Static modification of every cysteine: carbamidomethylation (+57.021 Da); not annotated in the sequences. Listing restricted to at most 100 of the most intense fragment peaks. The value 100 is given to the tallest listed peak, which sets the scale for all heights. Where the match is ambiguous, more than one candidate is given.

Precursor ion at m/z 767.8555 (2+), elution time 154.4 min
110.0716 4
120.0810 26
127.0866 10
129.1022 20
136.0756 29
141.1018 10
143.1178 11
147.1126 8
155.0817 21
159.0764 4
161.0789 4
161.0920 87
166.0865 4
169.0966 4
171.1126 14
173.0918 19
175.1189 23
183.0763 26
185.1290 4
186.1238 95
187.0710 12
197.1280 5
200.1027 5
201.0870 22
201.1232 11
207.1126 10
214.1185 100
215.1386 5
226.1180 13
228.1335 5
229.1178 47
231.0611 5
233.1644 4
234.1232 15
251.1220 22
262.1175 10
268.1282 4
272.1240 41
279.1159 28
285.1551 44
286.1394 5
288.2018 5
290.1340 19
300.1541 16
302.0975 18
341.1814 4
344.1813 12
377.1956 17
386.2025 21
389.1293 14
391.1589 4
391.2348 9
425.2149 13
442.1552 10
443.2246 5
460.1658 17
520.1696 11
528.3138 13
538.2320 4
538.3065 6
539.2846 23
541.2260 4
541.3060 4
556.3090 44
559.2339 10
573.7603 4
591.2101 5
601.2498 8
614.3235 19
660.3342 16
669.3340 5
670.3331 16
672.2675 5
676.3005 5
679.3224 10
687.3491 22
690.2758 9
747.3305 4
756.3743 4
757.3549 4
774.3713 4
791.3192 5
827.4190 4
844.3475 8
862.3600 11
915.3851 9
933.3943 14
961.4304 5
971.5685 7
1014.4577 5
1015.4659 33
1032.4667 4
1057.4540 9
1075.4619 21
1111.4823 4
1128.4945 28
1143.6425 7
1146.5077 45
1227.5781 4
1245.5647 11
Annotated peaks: 161.0920: y2 +AA, 290.1340: y3 +E, 214.1185: b2 +NV, 285.1551: b3 +A, 386.2025: b4 +T, 443.2246: b5 +G, 556.3090: b6 +L, 687.3491: b7 +M, 1075.4619: b11, 1146.5077: b12 +A, 1245.5647: b13 +V, 272.1240: y3-H2O, 268.1282: b3-NH3, 425.2149: b5-H2O, 539.2846: b6-NH3, 669.3340: b7-H2O, 756.3743: b8-H2O, 757.3549: b8-NH3, 1057.4540: b11-H2O, 1128.4945: b12-H2O, 186.1238: a2, 528.3138: a6, 143.1178: internal-VA-CO, 155.0817: internal-AT-H2O, 159.0764: internal-TG, 171.1126: internal-VA, 173.0918: internal-AT, 183.0763: internal-EA-H2O, 187.0710: internal-AD, 201.0870: internal-EA, 201.1232: internal-VE-CO, 229.1178: internal-VE, 231.0611: internal-DD, 286.1394: internal-DAV, 300.1541: internal-AVE, 302.0975: internal-ADD, 389.1293: internal-SADD
Peptide: NVATGLMSADDAVEAA
Estimated confidence: almost certain, 99%
Alternatives: none
PTMs: none
Mass error: -1.1 ppm
Bond coverage: 10 of 15
Observed mass: 1533.696 Da
Specificity: one end was not made by the enzyme
Residues the ladder does not order: N1-V2, S8-D11

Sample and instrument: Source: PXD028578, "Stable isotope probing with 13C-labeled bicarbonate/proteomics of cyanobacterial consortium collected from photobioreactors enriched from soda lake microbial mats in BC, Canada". The sample was obtained from Phormidium sp. OSCR. Sample conditions: material: cell pellet; treatment: 13C-bicarbonate (2% 13C); setting: stirred photobioreactor, 16:8 h light:dark. Protease used: trypsin. Fragmentation was carried out by HCD, with Q Exactive as the instrument.